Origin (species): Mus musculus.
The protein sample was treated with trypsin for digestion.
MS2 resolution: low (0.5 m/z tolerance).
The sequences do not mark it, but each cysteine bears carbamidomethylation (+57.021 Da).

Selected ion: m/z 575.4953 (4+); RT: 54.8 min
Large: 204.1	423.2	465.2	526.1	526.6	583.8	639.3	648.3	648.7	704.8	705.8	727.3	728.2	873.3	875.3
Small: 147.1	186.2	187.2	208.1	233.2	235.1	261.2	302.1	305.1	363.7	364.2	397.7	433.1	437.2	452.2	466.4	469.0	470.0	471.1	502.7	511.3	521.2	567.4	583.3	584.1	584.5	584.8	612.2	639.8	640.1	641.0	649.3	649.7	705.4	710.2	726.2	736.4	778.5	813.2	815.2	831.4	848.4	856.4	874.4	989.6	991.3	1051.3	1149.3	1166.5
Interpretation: QPKDCDFLEDGEERN[Deamidated]CTGK - 0.98
PTMs: deamidation on N15
Mass error: -0.3 ppm
Matched intensity: 49%
Bond coverage: 11 of 18
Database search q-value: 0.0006
Protein's organism: Mus musculus
Measured neutral mass: 2297.952 Da
Annotated peaks: y11++ at 648.7 | b6-NH3 at 727.3 | y11-H2O++ at 639.3 | y9++ at 526.1 | y12++ at 704.8 | y2 at 204.1 | y10++ at 583.8 | y4 at 465.2 | b7-H2O at 873.3 | b6-NH3 isotope at 728.2 | y3 at 305.1 | y1 at 147.1 | y4++ at 233.2 | b5-NH3 or b15+++ at 612.2 | b8++ at 502.7 | b2-H2O at 208.1 | y10 at 1166.5 | b9++ at 567.4 | b4 at 469.0 | b6-H2O at 726.2 | b4++ at 235.1 | y13++ at 778.5 | b4-NH3 at 452.2 | y9 at 1051.3 | y6 at 736.4